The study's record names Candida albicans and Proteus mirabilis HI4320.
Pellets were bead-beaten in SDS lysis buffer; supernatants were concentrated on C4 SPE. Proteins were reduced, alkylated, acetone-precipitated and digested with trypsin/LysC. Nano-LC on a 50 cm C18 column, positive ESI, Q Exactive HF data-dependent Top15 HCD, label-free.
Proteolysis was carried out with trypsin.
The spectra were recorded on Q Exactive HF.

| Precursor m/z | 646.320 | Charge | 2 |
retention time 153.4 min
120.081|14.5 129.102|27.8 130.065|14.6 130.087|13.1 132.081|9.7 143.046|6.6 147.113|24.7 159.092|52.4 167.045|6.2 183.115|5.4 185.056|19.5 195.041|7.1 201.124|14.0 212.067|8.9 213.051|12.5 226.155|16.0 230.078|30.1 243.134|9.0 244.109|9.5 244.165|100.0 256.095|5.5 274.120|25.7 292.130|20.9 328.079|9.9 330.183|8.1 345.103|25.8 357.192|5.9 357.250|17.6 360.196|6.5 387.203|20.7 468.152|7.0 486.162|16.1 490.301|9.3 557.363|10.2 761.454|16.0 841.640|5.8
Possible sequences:
  DNDWGFSLLPK - 0.99
Chemical formula: C60H86N14O18; Calculated monoisotopic mass: 1290.6245 Da; Share of listed intensity explained: 73%; Bond coverage: 7 of 10; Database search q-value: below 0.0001
Explained peaks: 147.113 y(1), 244.165 y(2), 357.250 y(3), 557.363 y(5), 761.454 y(7), 230.078 b(2), 345.103 b(3), 129.102 y(1)-H2O, 130.087 y(1)-NH3, 226.155 y(2)-H2O, 212.067 b(2)-H2O, 213.051 b(2)-NH3, 328.079 b(3)-NH3, 201.124 internal SL, 244.109 internal WG, 274.120 internal GFS-H2O, 292.130 internal GFS, 120.081 imm(F), 159.092 imm(W)